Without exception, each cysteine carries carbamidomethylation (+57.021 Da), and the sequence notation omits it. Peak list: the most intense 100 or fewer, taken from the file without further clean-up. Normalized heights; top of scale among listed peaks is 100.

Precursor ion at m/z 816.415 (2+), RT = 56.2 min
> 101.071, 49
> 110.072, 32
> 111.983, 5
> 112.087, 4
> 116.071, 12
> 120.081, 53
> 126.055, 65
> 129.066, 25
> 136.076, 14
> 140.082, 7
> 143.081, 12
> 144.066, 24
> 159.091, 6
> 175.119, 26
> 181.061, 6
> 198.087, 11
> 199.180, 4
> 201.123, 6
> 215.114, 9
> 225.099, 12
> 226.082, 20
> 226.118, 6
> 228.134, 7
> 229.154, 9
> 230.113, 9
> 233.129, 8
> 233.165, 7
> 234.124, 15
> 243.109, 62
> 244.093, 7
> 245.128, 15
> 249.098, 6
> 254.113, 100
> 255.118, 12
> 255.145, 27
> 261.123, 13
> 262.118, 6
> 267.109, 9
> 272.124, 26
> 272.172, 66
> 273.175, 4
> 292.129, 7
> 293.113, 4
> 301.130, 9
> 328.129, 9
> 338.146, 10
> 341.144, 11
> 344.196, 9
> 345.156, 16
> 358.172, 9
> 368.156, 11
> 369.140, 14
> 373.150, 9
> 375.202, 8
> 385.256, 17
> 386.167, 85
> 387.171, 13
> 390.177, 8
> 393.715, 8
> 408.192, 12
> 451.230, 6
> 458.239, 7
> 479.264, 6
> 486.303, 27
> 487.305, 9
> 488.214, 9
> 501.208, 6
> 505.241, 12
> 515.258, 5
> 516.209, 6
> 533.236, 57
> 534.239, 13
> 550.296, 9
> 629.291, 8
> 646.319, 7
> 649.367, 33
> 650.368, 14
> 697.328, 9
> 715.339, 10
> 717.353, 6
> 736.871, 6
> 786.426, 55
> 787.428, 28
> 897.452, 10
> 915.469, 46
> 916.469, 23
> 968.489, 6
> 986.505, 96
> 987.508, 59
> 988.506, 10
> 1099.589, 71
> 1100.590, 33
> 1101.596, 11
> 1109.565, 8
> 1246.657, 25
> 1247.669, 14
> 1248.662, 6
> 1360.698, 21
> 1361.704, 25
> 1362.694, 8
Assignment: (ac)-TQNFLAEHYTLPR
Reliability: 99%
Bond coverage: 12 of 12; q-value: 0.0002; Order not shown by the fragments: none
Ions assigned: immonium Q (101.071); immonium H (110.072); immonium R-17 (112.087); a1 (116.071); immonium F (120.081); immonium Y (136.076); b1 (144.066); y1 (175.119); internal QN-28 (215.114); internal NF-28 (234.124); internal QN (243.109); internal EH-18 (249.098); b2-18 (254.113); b2-18+i (255.118); y2-17 (255.145); internal NF (262.118); internal EH (267.109); b2 (272.124); y2 (272.172); y2+i (273.175); internal HY (301.130); internal AEH (338.146); a3 (358.172); b3-18 (368.156); b3-17 (369.140); internal NFL (375.202); y3 (385.256); b3 (386.167); b3+i (387.171); internal QNF (390.177); y6^2 (393.715); internal LAEH (451.230); y7^2 (458.239); y4 (486.303); y4+i (487.305); internal AEHY (501.208); a4 (505.241); internal HYTL (515.258); b4-17 (516.209); b4 (533.236); b4+i (534.239); y9^2 (550.296); b5-17 (629.291); b5 (646.319); y5 (649.367); y5+i (650.368); b6 (717.353); y6 (786.426); y6+i (787.428); y7-18 (897.452); y7 (915.469); y7+i (916.469); y8-18 (968.489); y8 (986.505); y8+i (987.508); y8+2i (988.506); y9 (1099.589); y9+i (1100.590); y9+2i (1101.596); y10 (1246.657); y10+i (1247.669); y10+2i (1248.662); y11 (1360.698); y11+i (1361.704)

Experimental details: Organism of origin: Synechococcus elongatus PCC 7942 = FACHB-805. Sample conditions: strain: PCC 7942; material: isolated thylakoid membranes; genotype: wild type; medium: BG11; treatment: growth light (40 µmol photons m-2 s-1); time: 14 days. The peptides result from digestion with trypsin. Data were collected on Q Exactive.